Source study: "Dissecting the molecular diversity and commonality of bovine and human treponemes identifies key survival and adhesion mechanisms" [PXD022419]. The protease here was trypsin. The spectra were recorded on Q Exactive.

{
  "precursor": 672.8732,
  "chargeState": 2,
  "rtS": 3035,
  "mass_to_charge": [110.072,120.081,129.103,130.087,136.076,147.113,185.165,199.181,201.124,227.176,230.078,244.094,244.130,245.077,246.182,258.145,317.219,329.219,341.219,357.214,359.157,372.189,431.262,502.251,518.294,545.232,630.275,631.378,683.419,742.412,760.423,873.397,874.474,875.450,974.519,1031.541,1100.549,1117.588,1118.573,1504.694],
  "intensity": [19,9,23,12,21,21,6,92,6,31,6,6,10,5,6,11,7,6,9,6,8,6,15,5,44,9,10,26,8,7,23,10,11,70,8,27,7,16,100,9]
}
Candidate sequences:
* LLSGVDQ(deam)ISNAVK [99%]
Precursor error: +1.6 ppm; Cleavages seen: 11 of 12; Protein: Chaperonin GroEL (groL, A0A0B7GQ81); Location: 15-27; Observed mass: 1343.732 Da; Residues the ladder does not order: none
Peaks accounted for:
* 147.113 = y1
* 246.182 = y2
* 317.219 = y3
* 431.262 = y4
* 518.294 = y5
* 631.378 = y6
* 760.423 = y7
* 875.450 = y8
* 974.519 = y9
* 1031.541 = y10
* 1118.573 = y11
* 227.176 = b2
* 129.103 = y1-18
* 130.087 = y1-17
* 742.412 = y7-18
* 199.181 = a2
* 201.124 = internal LS
* 244.130 = internal SGV
* 245.077 = internal DQ(deam)
* 258.145 = internal LSG
* 357.214 = internal LSGV
* 359.157 = internal SGVD
* 372.189 = internal SNAV